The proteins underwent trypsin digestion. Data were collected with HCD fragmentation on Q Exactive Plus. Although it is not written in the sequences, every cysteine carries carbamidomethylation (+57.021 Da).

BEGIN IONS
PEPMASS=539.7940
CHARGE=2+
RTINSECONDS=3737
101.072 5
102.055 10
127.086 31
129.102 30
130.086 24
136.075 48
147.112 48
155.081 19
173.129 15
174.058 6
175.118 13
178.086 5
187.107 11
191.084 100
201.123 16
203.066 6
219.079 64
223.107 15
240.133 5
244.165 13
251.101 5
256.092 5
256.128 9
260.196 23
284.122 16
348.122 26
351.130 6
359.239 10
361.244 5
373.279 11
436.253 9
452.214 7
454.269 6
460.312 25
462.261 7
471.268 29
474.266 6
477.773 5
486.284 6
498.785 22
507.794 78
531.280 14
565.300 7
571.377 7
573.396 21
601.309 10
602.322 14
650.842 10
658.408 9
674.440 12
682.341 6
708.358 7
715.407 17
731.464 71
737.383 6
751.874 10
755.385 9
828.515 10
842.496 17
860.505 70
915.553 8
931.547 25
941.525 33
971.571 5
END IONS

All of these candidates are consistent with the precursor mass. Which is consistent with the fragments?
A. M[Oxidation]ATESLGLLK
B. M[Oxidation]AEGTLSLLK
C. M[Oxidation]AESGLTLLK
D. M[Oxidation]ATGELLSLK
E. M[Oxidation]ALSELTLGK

Chosen: B (M[Oxidation]AEGTLSLLK). b and y ions that find a matching peak: 6 for A, 11 for B, 8 for C, 7 for D and 4 for E.

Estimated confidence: 99%
Peak labels:
191.084  a2
507.794  parent-64^2
731.464  y7
860.505  y8
219.079  b2
147.112  y1
129.102  y1-18
348.122  b3
931.547  y9
460.312  y4
130.086  y1-17
260.196  y2
573.396  y5
155.081  b2-64
842.496  y8-18
284.122  b3-64
531.280  parent-17^2
674.440  y6
373.279  y3
102.055  immonium E
755.385  b8-64
Probably mixed in: LSDVDDQKLQDALR [z=3] - y1 175.118, b2 201.123, y3 359.239, y4 474.266, y5 602.322, y6 715.407